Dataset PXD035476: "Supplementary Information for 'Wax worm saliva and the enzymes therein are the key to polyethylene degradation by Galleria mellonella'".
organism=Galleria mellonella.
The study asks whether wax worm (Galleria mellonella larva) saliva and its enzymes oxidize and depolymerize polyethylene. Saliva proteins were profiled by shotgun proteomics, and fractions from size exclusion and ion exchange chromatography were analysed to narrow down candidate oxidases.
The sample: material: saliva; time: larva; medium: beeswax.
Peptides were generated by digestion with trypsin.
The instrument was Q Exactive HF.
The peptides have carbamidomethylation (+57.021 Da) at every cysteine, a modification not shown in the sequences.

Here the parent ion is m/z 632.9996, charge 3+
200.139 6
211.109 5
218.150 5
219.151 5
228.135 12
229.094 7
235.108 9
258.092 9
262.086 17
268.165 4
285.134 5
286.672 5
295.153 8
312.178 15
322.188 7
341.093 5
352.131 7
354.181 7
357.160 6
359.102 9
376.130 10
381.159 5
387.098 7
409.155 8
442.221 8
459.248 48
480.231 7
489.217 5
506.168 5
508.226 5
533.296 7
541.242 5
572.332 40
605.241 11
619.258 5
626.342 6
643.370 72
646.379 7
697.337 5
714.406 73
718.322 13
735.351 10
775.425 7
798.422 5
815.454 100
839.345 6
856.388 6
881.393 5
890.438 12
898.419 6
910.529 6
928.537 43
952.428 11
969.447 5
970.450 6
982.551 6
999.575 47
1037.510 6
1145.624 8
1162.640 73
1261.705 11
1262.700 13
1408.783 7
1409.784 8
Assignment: INGGM(+15.99)FVYALTAAIFHR (prob. 0.99)
Modifications: oxidation on M5; Elemental formula: C88H133N23O22S; Theoretical neutral mass: 1895.9716 Da; Share of listed intensity explained: 83%; Measured neutral mass: 1895.977 Da; Residues whose order the peaks leave open: I1-N2, G3-M5, H16-R17
Annotation: a2 at 200.139, b2-17 at 211.109, b2 at 228.135, internal NGG at 229.094, internal YA at 235.108, internal GGM(+15.99) at 262.086, internal FH at 285.134, y4(2+) at 286.672, y2-17 at 295.153, y2 at 312.178, y5(2+) at 322.188, internal GM(+15.99)F at 352.131, internal NGGM(+15.99) at 376.130, internal GGM(+15.99)F at 409.155, y3-17 at 442.221, y3 at 459.248, b5 at 489.217, y4 at 572.332, b6-17 at 619.258, y5-17 at 626.342, y5 at 643.370, y6 at 714.406, b7-17 at 718.322, b7 at 735.351, y7-17 at 798.422, y7 at 815.454, b8-17 at 881.393, b8 at 898.419, y8-18 at 910.529, y8 at 928.537, b9-17 at 952.428, b9 at 969.447, y9-17 at 982.551, y9 at 999.575, y10-17 at 1145.624, y10 at 1162.640, y11 at 1261.705, y11 13C at 1262.700, y12 at 1408.783, y12 13C at 1409.784